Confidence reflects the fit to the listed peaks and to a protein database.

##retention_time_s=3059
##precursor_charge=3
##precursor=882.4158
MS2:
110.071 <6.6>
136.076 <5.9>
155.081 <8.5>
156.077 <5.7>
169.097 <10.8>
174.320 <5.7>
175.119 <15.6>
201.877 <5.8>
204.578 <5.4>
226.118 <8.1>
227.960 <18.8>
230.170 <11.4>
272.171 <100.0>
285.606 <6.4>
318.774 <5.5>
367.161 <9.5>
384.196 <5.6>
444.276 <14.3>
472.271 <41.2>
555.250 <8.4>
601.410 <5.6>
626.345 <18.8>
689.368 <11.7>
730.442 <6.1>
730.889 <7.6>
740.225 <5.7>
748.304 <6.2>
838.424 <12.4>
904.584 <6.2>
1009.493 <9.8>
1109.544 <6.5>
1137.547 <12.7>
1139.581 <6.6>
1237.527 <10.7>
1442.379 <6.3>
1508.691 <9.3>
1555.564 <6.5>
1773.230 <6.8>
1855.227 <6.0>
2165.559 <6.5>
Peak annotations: y_1 +R = 175.12, y_2 +P = 272.17, y_13 = 1508.69, b_3 +(tmt)-GGQ = 472.27, b_5 +PG = 626.35, b_7 +PD = 838.42, b_10 +GGG = 1009.49, b_11 +Q = 1137.55, a_3 = 444.28, a_11 = 1109.54, internal PG = 155.08, internal QP = 226.12, internal PGPD = 367.16, Imm-H = 110.07, Imm-Y = 136.08, tag ion = 230.17
Call: (tmt)-GGQPGPDGGGQPGAYTYQFHGDPR
Certainty: 0.90
Mods: a TMT 6/10/11-plex tag on the N-terminus
Elemental formula: C113[13C]4H166N33[15N]O37
Monoisotopic mass: 2644.2258 Da
Mass error: -0.1 ppm
Bonds covered: 7 of 23
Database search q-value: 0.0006
Source protein: DnaJ protein homolog 1 (DnaJ-1, Q24133)
Location: 74-97
Organism: Drosophila melanogaster
Measured neutral mass: 2644.226 Da

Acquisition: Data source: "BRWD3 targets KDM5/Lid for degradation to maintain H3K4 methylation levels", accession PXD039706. Species: Drosophila melanogaster. Conditions of this sample: material: embryos; time: 18-24 h after egg laying; extract: anti-HA immunoprecipitation; mixed conditions: BRWD3-HA IP and Oregon-R control IP, 3 replicates each. Enzyme used for proteolysis: trypsin. The fragmentation method was HCD, and the measurements were made on Orbitrap Fusion.